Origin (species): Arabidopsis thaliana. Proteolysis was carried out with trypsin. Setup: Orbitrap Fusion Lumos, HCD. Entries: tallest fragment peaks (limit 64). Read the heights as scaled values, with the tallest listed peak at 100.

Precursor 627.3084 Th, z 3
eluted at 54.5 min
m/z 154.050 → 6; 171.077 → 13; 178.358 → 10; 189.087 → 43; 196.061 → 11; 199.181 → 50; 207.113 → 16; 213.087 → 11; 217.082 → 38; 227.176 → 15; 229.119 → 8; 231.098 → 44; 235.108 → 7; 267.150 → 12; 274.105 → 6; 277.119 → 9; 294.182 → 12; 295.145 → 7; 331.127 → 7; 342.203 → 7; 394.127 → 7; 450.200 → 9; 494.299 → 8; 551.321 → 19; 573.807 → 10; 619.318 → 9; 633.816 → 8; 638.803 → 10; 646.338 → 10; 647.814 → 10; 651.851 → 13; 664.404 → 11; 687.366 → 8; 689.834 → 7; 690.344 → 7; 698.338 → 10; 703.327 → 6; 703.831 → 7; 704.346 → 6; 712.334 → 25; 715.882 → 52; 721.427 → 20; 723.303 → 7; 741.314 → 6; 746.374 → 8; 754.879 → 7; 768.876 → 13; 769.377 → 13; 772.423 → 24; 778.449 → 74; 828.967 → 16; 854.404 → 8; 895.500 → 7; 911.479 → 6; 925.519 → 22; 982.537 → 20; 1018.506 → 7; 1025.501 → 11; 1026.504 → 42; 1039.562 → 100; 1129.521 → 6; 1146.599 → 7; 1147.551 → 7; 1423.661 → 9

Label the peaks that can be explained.
231.098 [y2], 295.145 [b2], 646.338 [b5], 1018.506 [b8], 1147.551 [b9], 647.814 [b10++], 1423.661 [b11], 712.334 [b11++], 768.876 [b12++], 213.087 [y2-H2O], 638.803 [b10-H2O++], 703.327 [b11-H2O++], 267.150 [a2], 703.831 [b11-H2O++ iso1], 769.377 [b12++ iso1]

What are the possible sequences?
FFTHLKEDEFELIDP [0.99]
Probable second peptide in the scan: LIDDMVAYALK, charge 2, m/z 626.34; its peaks: 227.176 [b2], 342.203 [b3], 494.299 [y4], 664.404 [y6], 1025.501 [y9]